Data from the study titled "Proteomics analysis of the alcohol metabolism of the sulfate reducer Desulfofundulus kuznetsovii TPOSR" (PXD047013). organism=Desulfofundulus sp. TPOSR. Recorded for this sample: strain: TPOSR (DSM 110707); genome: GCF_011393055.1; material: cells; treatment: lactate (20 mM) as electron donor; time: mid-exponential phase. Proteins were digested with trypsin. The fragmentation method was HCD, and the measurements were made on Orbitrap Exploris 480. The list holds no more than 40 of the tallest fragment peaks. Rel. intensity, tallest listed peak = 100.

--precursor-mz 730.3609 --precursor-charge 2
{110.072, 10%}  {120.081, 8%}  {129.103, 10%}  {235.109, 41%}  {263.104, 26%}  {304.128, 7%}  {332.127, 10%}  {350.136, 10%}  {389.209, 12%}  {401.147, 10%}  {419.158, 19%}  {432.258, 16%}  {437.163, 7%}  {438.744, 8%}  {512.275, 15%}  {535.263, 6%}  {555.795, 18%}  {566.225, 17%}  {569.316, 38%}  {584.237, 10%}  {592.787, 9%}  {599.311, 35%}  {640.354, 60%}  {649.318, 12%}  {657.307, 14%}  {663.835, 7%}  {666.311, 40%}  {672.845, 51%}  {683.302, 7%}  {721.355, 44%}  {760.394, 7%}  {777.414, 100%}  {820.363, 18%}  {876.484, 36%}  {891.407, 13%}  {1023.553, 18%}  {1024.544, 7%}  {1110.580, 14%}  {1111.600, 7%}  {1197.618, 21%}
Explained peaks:
  432.258 y(3) +REK
  569.316 y(4) +H
  640.354 y(5) +A
  777.414 y(6) +H
  389.209 y(6)(2+)
  876.484 y(7) +V
  438.744 y(7)(2+)
  1023.553 y(8) +F
  512.275 y(8)(2+)
  1110.580 y(9) +S
  555.795 y(9)(2+)
  1197.618 y(10) +S
  599.311 y(10)(2+)
  672.845 y(11)(2+) +F
  263.104 b(2) +DF
  350.136 b(3) +S
  437.163 b(4) +S
  584.237 b(5) +F
  683.302 b(6) +V
  820.363 b(7) +H
  891.407 b(8) +A
  592.787 b(10)(2+) +HR
  657.307 b(11)(2+) +E
  129.103 y(1)-18
  760.394 y(6)-17
  663.835 y(11)-18(2+)
  332.127 b(3)-18
  419.158 b(4)-18
  566.225 b(5)-18
  235.109 a(2)
  721.355 prec-18(2+)
  110.072 H immonium
  120.081 F immonium
Potential peptides:
- DFSSFVHAHREK [confident, 99%]
Formula: C65H94N20O19
Precursor error: +4.7 ppm
Bonds covered: 11 of 11
Termini: one end was not made by the enzyme
Order taken from the database: none